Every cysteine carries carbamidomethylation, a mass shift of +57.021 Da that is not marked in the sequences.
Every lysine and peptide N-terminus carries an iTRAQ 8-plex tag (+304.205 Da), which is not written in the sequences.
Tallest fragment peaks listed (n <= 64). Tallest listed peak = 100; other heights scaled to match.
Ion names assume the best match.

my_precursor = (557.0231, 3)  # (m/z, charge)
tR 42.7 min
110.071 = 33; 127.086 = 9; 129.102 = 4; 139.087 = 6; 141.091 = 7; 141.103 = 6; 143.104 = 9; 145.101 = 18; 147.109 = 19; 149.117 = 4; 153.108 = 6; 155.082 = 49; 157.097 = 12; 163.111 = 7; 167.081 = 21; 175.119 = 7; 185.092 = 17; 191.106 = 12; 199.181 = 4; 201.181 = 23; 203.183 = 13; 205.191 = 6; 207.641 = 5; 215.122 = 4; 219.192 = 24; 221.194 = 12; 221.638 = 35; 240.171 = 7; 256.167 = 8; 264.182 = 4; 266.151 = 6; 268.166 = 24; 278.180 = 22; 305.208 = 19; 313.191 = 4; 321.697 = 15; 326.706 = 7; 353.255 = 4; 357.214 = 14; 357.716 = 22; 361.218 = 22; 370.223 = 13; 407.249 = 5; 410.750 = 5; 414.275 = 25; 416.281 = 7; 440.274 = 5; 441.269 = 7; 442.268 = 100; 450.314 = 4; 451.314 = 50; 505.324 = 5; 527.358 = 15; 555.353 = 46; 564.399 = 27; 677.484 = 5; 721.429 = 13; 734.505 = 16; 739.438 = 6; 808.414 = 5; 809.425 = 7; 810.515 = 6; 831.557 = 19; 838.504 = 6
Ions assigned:
110.071 Imm-H
127.086 int PG-CO
155.082 int PG
157.097 int PS-CO
167.081 int PS-H2O
185.092 int PS
221.638 b_1 2+
268.166 int PGL
278.180 b_2 2+
326.706 b_3 2+
361.218 b_4-H2O 2+
370.223 b_4 2+
410.750 b_5-H2O 2+
414.275 a_1
416.281 y_5 2+
442.268 b_1
451.314 y_1
527.358 a_2
555.353 b_2
564.399 y_2
677.484 y_3
721.429 b_4-H2O
734.505 y_4
739.438 b_4
810.515 a_5
831.557 y_5
838.504 b_5
Best candidate: HLPSVPGLLK
Certainty: near certain
Mods: only the fixed ones; Theoretical neutral mass: 1668.0548 Da; Error: -4.4 ppm; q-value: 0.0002; Order not shown by the fragments: none

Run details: Sample from Capra hircus. Sample conditions: strain: Anhui white goat; material: ovary; itraq mix: prepubertal and pubertal ovaries. The digesting enzyme was trypsin. Data were collected on Q Exactive HF.